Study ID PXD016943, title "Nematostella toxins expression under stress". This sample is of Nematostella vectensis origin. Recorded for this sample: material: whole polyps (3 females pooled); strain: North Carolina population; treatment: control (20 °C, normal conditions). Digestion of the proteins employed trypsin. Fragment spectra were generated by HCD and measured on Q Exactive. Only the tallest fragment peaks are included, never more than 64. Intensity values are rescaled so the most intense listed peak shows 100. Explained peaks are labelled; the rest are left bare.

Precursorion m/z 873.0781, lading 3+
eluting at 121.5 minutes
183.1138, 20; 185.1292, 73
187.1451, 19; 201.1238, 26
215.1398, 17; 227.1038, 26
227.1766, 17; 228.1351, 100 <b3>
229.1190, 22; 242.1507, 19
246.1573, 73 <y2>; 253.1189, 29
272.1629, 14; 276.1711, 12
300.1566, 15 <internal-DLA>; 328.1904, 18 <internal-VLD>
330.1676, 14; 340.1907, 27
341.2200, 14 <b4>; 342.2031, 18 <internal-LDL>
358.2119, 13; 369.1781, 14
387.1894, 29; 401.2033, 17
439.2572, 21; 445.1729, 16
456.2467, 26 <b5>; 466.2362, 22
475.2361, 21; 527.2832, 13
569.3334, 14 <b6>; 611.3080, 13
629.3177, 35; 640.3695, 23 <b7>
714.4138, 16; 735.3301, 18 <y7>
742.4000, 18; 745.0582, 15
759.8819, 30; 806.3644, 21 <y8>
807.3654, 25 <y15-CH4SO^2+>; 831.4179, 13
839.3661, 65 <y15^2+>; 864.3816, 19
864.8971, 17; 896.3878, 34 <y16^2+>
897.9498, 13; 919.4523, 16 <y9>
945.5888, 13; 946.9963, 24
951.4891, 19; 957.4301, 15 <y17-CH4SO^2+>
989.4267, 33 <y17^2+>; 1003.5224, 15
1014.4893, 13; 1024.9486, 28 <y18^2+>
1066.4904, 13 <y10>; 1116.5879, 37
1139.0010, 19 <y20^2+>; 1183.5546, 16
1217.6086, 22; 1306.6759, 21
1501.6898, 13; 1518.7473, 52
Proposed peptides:
  GAVLDLAWNPFDDHM(ox)IATGSEDAR	0.99
Elemental formula: C113H169N31O39S; Monoisotopic mass: 2616.1915 Da; Precursor error: +8.0 ppm; Matched intensity: 38%; Order taken from the database: G1-V3, P10-H14, T18-D22, A23-R24